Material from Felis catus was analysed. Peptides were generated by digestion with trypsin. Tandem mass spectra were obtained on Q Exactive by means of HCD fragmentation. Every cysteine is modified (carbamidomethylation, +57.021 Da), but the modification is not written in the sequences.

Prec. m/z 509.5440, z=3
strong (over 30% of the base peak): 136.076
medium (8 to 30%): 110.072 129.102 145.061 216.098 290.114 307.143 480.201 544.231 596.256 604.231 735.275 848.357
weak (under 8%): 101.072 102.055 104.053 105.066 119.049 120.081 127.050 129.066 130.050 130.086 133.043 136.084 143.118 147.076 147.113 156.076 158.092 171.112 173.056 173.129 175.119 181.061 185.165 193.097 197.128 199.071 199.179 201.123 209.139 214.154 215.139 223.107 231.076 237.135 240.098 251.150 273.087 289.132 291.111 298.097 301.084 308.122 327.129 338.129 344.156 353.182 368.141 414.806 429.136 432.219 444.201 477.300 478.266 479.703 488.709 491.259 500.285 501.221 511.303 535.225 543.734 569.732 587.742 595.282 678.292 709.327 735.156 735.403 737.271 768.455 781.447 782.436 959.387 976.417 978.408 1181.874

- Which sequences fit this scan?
  DGYSQQIMCHCK
Confidence in the match: confident, 99%
Competing matches: none in contention

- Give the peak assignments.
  [(101.072, "imm. Q"), (104.053, "imm. M"), (110.072, "imm. H"), (129.102, "y1-H2O+"), (130.086, "y1-NH3+"), (133.043, "imm. C(cam)"), (136.076, "imm. Y"), (145.061, "a2+"), (147.113, "y1+"), (173.056, "b2+"), (216.098, "SQ internal"), (289.132, "y2-H2O+"), (290.114, "y2-NH3+"), (298.097, "CH internal"), (307.143, "y2+"), (308.122, "a3+"), (344.156, "SQQ internal"), (368.141, "y5++"), (429.136, "MCH internal"), (444.201, "y3+"), (480.201, "y7-NH3++"), (488.709, "y7++"), (544.231, "y8-NH3++"), (587.742, "y9-NH3++"), (596.256, "y9++"), (604.231, "y4+"), (735.275, "y5+"), (848.357, "y6+"), (959.387, "y7-NH3+"), (976.417, "y7+")]

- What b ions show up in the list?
  b2.